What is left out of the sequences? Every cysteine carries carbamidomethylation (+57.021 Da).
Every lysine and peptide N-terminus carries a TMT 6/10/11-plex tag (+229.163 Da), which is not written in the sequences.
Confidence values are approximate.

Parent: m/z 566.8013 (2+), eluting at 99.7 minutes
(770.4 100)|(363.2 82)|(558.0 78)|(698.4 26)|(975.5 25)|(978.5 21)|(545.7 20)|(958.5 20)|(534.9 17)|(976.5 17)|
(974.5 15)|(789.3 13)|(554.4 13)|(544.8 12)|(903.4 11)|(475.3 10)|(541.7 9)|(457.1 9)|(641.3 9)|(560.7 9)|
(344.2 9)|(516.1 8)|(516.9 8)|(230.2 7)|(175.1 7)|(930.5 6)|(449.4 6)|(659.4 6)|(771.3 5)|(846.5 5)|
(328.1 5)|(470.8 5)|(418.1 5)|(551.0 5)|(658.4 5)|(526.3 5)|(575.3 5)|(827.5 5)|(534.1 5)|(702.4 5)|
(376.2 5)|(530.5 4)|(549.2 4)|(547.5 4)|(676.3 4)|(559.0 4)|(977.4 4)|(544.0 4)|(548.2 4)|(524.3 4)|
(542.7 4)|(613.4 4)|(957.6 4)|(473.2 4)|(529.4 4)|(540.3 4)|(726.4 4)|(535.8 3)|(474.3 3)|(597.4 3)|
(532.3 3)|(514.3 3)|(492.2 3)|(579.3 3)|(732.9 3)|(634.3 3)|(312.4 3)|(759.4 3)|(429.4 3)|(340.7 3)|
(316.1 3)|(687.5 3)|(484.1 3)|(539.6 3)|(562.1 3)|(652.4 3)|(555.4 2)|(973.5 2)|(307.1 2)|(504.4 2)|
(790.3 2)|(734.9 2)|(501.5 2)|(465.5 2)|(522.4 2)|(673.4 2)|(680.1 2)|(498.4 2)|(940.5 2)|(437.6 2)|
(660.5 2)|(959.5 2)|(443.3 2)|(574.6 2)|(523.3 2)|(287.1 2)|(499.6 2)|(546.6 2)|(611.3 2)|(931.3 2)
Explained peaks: 175.1 is y1 +R | 363.2 is y3 +GM | 575.3 is y5 +PD | 676.3 is y6 +T | 789.3 is y7 +L | 344.2 is b1 +N | 457.1 is b2 +L | 770.4 is b5 +TPD | 827.5 is b6 +G | 958.5 is b7 +M | 540.3 is b3-H2O | 940.5 is b7-H2O | 316.1 is a1 | 558.0 is prec-H2O++ | 790.3 is y7 iso1 | 959.5 is b7 iso1
Shortlist: {"NLTPDGMR": "99%"}
Modified residues: only the fixed ones
Molecular formula: C44[13C]4H82N13[15N]O15S
Error: -2.5 ppm
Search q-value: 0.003
Source protein: Cytochrome P450 4F1 (Cyp4f1, P33274)
Measured neutral mass: 1131.588 Da
Termini: one end was not made by the enzyme
Residues the ladder does not order: P4-D5

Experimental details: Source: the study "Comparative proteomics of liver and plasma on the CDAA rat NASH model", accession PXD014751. The specimen is from Rattus norvegicus. Sample details: strain: Han Wistar (RjHan:WI); time: 12 weeks on diet; diet: CDAA and CSAA animals mixed in one TMT plex. The enzyme used for digestion was trypsin. Measured on Orbitrap Fusion Lumos (CID). Fragments were measured at unit resolution, so match them within 0.5 m/z.